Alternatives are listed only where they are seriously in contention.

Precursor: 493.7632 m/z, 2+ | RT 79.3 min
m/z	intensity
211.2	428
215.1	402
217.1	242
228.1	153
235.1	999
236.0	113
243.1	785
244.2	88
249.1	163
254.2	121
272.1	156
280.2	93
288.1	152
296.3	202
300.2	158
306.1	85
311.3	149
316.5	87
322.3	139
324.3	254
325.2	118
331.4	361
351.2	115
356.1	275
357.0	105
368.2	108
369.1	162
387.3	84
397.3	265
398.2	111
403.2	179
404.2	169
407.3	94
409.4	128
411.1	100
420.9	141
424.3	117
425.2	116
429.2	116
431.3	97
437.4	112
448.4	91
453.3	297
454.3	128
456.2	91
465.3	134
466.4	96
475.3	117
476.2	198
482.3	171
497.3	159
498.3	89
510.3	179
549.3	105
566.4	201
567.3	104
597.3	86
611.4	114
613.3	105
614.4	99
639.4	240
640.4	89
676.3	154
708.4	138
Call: IELPLWTD (confidence 95%)
Chemical formula: C47H71N9O14
Share of listed intensity explained: 31%
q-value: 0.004
Neutral mass: 985.512 Da
Cleavage: one end was not made by the enzyme
Order taken from the database: I1-E2, T7-D8
Fragment assignments:
235.1,y2
243.1,b2
356.1,b3
453.3,b4
566.4,b5
217.1,y2-H2O
403.2,y3-H2O
613.3,y5-H2O
215.1,a2

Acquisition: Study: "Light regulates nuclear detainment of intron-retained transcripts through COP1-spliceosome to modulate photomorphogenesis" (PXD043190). Sample origin: Arabidopsis thaliana. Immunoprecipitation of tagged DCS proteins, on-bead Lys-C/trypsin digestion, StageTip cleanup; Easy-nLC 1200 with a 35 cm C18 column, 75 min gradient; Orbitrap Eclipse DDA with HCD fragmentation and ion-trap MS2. Sample conditions: genotype: DCS5 overexpression (YFP tag); treatment: immunoprecipitation bait DCS5 (YFP tag). Protease: trypsin. Peptide fragmentation: HCD. Low-resolution MS/MS; allow 0.5 m/z on fragment masses.